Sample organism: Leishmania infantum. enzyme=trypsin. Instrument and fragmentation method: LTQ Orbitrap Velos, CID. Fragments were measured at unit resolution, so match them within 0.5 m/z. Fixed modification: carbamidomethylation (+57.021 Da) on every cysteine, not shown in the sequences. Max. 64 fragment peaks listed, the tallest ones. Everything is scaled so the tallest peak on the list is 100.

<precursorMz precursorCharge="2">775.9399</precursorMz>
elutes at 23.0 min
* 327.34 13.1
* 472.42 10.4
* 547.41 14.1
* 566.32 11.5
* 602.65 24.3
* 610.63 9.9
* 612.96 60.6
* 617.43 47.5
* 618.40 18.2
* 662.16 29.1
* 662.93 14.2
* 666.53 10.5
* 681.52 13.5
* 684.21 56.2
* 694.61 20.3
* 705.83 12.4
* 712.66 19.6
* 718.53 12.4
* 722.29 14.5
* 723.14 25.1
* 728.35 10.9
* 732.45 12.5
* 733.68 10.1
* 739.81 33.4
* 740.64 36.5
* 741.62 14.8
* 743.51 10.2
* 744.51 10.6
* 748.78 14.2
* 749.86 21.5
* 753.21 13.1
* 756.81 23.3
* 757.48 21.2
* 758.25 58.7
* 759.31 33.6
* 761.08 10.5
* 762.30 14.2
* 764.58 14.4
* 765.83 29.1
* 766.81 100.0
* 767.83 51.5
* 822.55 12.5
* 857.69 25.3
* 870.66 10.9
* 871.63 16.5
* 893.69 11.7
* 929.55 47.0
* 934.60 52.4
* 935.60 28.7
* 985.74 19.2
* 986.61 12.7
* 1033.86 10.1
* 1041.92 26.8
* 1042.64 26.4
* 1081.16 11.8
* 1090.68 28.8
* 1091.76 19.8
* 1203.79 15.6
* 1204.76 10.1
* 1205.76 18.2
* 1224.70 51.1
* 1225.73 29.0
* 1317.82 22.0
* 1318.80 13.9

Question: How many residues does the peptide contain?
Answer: 15 amino acid residues.

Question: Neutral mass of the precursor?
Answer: The m/z less the proton mass (1.00728), all multiplied by 2, is 1549.865 Da.

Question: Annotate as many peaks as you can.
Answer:
681.52 y7
934.60 y10 +PGV
1203.79 y12 +LR
602.65 y12²⁺
684.21 y13²⁺ +Y
740.64 y14²⁺ +I
617.43 b5
870.66 b8 +PGV
1317.82 b13
743.51 a7
1090.68 y11 or b10
766.81 p-H2O²⁺
618.40 b5+i
935.60 y10+i
1318.80 b13+i

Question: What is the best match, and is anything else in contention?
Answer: AIYLRPGVGYGGLSK 0.99

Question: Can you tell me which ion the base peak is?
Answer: The signal at m/z 766.81 corresponds to p-H2O²⁺, namely the whole peptide after loss of water.

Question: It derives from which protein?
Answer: Putative 40S ribosomal protein S19 protein (LINJ_34_2620, A4IA55), residues 95 to 109; it is shared, with other genes numbering 2.

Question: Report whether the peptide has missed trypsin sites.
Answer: No, none.

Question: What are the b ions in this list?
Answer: b5, b8 and b13.